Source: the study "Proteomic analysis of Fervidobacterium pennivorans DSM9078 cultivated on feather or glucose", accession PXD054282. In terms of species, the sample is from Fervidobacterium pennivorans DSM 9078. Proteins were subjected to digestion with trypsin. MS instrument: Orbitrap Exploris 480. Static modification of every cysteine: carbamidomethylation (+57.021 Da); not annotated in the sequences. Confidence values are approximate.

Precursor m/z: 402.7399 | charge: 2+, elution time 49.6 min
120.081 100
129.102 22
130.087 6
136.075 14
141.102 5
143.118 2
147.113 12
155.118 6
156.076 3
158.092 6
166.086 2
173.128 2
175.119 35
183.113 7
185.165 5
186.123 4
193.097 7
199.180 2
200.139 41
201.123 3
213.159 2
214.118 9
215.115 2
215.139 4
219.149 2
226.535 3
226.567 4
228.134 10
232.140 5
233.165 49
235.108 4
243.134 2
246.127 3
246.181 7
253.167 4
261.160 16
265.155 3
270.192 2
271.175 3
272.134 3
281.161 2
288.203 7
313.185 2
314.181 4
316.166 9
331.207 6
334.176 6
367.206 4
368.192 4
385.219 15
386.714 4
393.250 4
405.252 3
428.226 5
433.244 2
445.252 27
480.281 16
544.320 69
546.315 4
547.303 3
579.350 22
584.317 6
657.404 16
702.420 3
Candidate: FLVNVGR
Est. probability: 99%
Modifications: none | Elemental formula: C37H61N11O9 | Theoretical neutral mass: 803.4654 Da | Explained intensity: 55% | Backbone bonds with an ion: 6 of 6 | Species: Fervidobacterium pennivorans | Observed mass: 803.465 Da | Order not fixed by the main ion series: none
Labelled peaks:
120.081 100 imm(F)
129.102 22 none
130.087 6 none
136.075 14 none
141.102 5 none
143.118 2 none
147.113 12 none
155.118 6 none
156.076 3 none
158.092 6 y1-NH3+
166.086 2 none
173.128 2 none
175.119 35 y1+
183.113 7 none
185.165 5 internal-LV-CO
186.123 4 internal-VN-CO
193.097 7 none
199.180 2 none
200.139 41 none
201.123 3 none
213.159 2 internal-LV
214.118 9 internal-VN
215.115 2 y2-NH3+
215.139 4 none
219.149 2 none
226.535 3 none
226.567 4 none
228.134 10 none
232.140 5 y2+
233.165 49 a2+
235.108 4 none
243.134 2 none
246.127 3 none
246.181 7 none
253.167 4 none
261.160 16 b2+
265.155 3 none
270.192 2 none
271.175 3 none
272.134 3 none
281.161 2 none
288.203 7 none
313.185 2 internal-VNV
314.181 4 y3-NH3+
316.166 9 none
331.207 6 y3+
334.176 6 none
367.206 4 none
368.192 4 none
385.219 15 none
386.714 4 none
393.250 4 none
405.252 3 none
428.226 5 y4-NH3+
433.244 2 none
445.252 27 y4+
480.281 16 none
544.320 69 y5+
546.315 4 none
547.303 3 none
579.350 22 none
584.317 6 none
657.404 16 y6+
702.420 3 none